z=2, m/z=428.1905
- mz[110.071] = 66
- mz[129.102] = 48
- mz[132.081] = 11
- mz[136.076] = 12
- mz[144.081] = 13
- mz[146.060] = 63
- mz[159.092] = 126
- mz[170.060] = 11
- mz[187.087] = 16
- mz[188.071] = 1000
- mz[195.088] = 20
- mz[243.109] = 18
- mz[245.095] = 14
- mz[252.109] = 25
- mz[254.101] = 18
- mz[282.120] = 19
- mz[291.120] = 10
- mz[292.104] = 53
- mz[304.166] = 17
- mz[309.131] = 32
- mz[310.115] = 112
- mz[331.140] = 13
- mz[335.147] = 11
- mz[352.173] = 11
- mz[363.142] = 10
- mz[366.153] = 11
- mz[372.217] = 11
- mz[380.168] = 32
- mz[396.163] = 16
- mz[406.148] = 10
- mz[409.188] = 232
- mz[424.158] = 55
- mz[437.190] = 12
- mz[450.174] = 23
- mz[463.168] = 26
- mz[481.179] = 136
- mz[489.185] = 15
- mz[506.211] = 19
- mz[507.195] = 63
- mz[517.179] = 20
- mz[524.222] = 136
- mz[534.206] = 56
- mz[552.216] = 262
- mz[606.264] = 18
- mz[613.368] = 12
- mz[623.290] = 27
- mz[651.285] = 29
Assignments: 304.17 -> y2, 310.12 -> b3, 424.16 -> b4, 481.18 -> b5, 552.22 -> b6, 651.29 -> b7, 187.09 -> y1-H2O, 292.10 -> b3-H2O, 406.15 -> b4-H2O, 463.17 -> b5-H2O, 534.21 -> b6-H2O, 282.12 -> a3, 396.16 -> a4, 524.22 -> a6, 623.29 -> a7, 243.11 -> internal NGA, 309.13 -> internal GHN, 366.15 -> internal GHNG, 380.17 -> internal HNGA, 110.07 -> imm H, 159.09 -> imm W
Proposed peptide: DGHNGAVW
Confidence: firm
Modifications: none
Formula: C37H50N12O12
Monoisotopic mass: 854.3671 Da
Matched intensity: 42%
Precursor neutral mass: 854.366 Da
Residues whose order the peaks leave open: D1-H3

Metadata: The sample material stems from Caenorhabditis elegans. Experimental condition: strain: syp-4::ha(ie29); gfp::cosa-1(meIs8); genotype: HA-tagged SYP-4, GFP-tagged COSA-1; material: meiotic nuclei from germline; time: young adult (48 hours after L1); medium: peptone-enriched nematode growth medium with E. coli OP50; treatment: bait: anti-HA antibody (SYP-4::HA); extract: anti-HA immunoprecipitation, in-gel digestion. The protein sample was treated with chymotrypsin for digestion.